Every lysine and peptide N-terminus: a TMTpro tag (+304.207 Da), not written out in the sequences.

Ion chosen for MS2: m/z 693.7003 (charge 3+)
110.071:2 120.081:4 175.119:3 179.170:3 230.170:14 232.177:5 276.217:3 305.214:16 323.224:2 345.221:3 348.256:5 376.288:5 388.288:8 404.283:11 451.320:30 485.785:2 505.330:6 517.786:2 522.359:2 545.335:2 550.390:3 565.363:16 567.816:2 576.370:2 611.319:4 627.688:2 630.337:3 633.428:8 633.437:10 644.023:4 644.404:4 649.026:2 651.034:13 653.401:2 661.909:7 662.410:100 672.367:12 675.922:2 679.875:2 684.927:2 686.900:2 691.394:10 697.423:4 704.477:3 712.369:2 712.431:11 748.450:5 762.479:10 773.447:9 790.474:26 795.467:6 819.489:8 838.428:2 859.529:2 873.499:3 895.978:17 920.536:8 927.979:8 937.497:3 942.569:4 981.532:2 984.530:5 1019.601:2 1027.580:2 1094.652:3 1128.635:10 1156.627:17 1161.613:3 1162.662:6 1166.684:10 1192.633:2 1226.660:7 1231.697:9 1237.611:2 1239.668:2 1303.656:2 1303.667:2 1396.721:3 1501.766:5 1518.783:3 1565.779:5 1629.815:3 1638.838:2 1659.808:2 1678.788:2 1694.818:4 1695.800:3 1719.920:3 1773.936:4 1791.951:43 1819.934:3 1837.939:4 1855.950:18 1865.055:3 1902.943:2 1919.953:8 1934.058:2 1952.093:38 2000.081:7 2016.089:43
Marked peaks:
451.320 → y_1
565.363 → y_2
712.431 → y_3
790.474 → b_4
517.786 → b_6^2+
795.467 → y_4-CH4SO
981.532 → y_6-CH4SO
545.335 → b_2-NH3
644.404 → b_3-NH3
773.447 → b_4-NH3
1027.580 → b_7-CH4SO
1156.627 → b_8-CH4SO
1303.667 → b_9-CH4SO
633.437 → a_3
762.479 → a_4
672.367 → prec-CH4SO^3+
120.081 → immonium F
305.214 → cleaved tag
Candidate peptides:
- RTVEPM[+15.9949]GEM[+15.9949]FNK: very likely, 90%
Chemical formula: C77[13C]14H149N19[15N]4O27S2
Theoretical neutral mass: 2078.0786 Da
Precursor error: +0.2 ppm
Backbone bonds with an ion: 5 of 11
Source protein: Apolipoprotein A-IV (Apoa4, P06728)
Protein positions: 305-316
Taxon: Mus musculus

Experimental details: The analysed material came from Mus musculus. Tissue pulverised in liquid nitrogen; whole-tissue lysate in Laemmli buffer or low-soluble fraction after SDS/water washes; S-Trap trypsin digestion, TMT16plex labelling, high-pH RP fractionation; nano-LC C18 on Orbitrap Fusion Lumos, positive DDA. The protease here was trypsin. The peptides were measured on Orbitrap Fusion Lumos.